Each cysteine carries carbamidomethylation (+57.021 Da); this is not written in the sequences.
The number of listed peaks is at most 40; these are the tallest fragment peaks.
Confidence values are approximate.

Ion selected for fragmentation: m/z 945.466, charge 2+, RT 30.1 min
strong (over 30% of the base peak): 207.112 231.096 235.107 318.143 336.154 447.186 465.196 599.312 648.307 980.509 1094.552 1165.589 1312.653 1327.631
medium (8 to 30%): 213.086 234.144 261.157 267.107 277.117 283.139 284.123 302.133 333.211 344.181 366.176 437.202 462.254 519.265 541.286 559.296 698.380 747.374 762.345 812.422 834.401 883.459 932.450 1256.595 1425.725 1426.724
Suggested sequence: YATEIFANPANVHEVSK, 99%
Modified residues: none
Elemental formula: C85H128N22O27
Calculated monoisotopic mass: 1888.9319 Da
Intensity explained: 81%
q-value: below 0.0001
Protein: Nucleoid-associated protein (Fjoh_4924, A5FA46)
Location: 75-91
Annotated peaks: a2 (207.112) | int(TE-H2O) (213.086) | int(TE) (231.096) | y2 (234.144) | b2 (235.107) | int(IF) (261.157) | int(HE) (267.107) | int(ANP) (283.139) | int(ATE-H2O) (284.123) | int(ATE) (302.133) | b3-H2O (318.143) | y3 (333.211) | b3 (336.154) | int(TEI) (344.181) | int(VHE) (366.176) | a4 (437.202) | b4-H2O (447.186) | y4 (462.254) | b4 (465.196) | int(PANVH) (519.265) | y5 (599.312) | int(PANVHE) (648.307) | y6 (698.380) | y7 (812.422) | y8 (883.459) | y9 (980.509) | y10 (1094.552) | y11 (1165.589) | y12 (1312.653)

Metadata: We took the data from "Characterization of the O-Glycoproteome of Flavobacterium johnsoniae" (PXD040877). The sample was obtained from Flavobacterium johnsoniae UW101. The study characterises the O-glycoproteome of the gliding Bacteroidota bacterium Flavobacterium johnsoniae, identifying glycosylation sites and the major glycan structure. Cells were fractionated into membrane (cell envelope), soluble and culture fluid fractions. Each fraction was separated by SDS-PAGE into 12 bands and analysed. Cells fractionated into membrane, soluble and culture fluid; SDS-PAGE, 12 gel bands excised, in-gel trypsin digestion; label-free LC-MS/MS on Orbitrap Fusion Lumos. Sample details: strain: UW101; material: soluble fraction; extract: SDS-PAGE gel bands, trypsin digest. The proteins were cleaved with trypsin. These spectra were measured on Orbitrap Fusion Lumos.